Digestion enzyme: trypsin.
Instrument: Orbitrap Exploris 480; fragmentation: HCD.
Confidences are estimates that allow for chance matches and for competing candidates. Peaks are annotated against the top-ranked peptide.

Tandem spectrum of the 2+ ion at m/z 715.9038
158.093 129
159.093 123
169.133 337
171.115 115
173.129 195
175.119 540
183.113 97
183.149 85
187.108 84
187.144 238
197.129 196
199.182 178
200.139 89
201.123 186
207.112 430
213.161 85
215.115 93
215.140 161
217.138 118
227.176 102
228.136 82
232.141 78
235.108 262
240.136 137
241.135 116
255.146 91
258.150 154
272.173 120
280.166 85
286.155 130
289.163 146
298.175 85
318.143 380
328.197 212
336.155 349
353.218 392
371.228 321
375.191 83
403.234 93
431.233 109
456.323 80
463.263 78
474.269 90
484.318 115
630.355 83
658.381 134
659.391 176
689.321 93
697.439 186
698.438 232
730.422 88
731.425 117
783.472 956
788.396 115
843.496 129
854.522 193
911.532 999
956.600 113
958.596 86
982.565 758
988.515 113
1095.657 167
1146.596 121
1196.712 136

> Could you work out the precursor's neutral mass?
Applying (m/z − 1.00728) × 2 yields 1429.793 Da.

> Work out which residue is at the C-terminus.
R = arginine.

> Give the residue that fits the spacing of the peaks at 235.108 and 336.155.
The spacing comes out at 101.047. That corresponds to threonine (T), residue mass 101.048.

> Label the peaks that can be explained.
* 175.12 = y1
* 272.17 = y2
* 783.47 = y7
* 854.52 = y8
* 911.53 = y9
* 982.57 = y10
* 1095.66 = y11
* 1196.71 = y12
* 235.11 = b2
* 336.16 = b3
* 158.09 = y1-NH3
* 255.15 = y2-NH3
* 318.14 = b3-H2O
* 431.23 = b4-H2O
* 207.11 = a2
* 173.13 = internal-LS-CO
* 183.11 = internal-LS-H2O
* 187.14 = internal-TL-CO
* 197.13 = internal-TL-H2O
* 201.12 = internal-LS
* 215.14 = internal-TL
* 280.17 = internal-PLS-H2O
* 298.18 = internal-PLS

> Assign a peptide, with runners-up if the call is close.
SFTLAGAPLSLTPR
How sure: 0.99

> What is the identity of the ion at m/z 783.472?
At m/z 783.472 the ion is y7, which denotes the last 7 residues (PLSLTPR), charge 1+.

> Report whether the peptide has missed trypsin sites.
Zero.

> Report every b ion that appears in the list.
b2 and b3.